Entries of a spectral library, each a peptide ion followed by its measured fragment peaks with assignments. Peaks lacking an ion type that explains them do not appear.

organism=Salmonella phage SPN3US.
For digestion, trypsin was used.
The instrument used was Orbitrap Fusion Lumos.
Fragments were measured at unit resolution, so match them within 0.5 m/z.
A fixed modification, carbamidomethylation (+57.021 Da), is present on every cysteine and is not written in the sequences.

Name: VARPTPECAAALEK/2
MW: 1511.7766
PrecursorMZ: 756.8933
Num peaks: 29
129.11 52 y1-H2O
147.13 87 y1
258.18 65 y2-H2O
276.22 76 y2
327.30 48 b3
389.31 56 y3
446.32 31 y8^2
456.31 28 b8^2
460.26 37 y4
491.88 86 b9^2
513.26 15 y5-H2O
525.38 18 b5
527.36 100 b10^2
531.37 18 y5
562.86 65 b11^2
748.08 44 parent-H2O^2
751.50 26 b7
911.56 15 b8
954.56 14 a9
982.49 25 b9
1025.61 18 a10
1053.57 39 b10
1096.64 35 a11
1124.59 87 b11
1125.66 16 b11 13C
1169.63 57 y11-NH3
1186.60 17 y11
1237.62 41 b12
1366.70 20 b13
Conf.: confident, 99%

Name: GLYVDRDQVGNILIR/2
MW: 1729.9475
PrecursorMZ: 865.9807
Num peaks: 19
136.13 50 immonium Y
143.14 29 a2
157.09 19 y1-H2O
171.11 15 b2
175.10 87 y1
271.25 25 y2-NH3
288.27 89 y2
334.32 23 b3
384.31 17 y3-NH3
401.26 18 y3
433.23 18 b4
592.42 100 y10^2
685.43 20 y6
704.36 13 b6
784.50 13 y7
819.45 26 b7
857.32 57 parent-H2O^2
912.53 35 y8
1027.62 14 y9
Conf.: confident, 99%

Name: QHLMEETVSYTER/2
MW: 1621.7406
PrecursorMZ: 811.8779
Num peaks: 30
110.17 19 immonium H
135.99 7 immonium Y
175.19 28 y1
248.10 48 b2-H2O
249.07 100 b2-NH3
266.18 27 b2
304.24 7 y2
361.23 13 b3-H2O
362.18 51 b3-NH3
363.37 6 b3-NH3 13C
379.19 21 b3
405.26 8 y3
492.30 6 b4-H2O
493.27 7 b4-NH3
622.34 9 b5-NH3
655.33 24 y5
656.46 6 y5 13C
751.29 8 b6-NH3
754.35 10 y6
803.05 37 parent-H2O^2
855.40 19 y7
856.51 6 y7 13C
984.47 23 y8
985.46 8 y8 13C
1113.48 20 y9
1114.55 7 y9 13C
1244.54 30 y10
1245.53 6 y10 13C
1357.53 18 y11
1358.52 8 y11 13C
Conf.: confident, 99%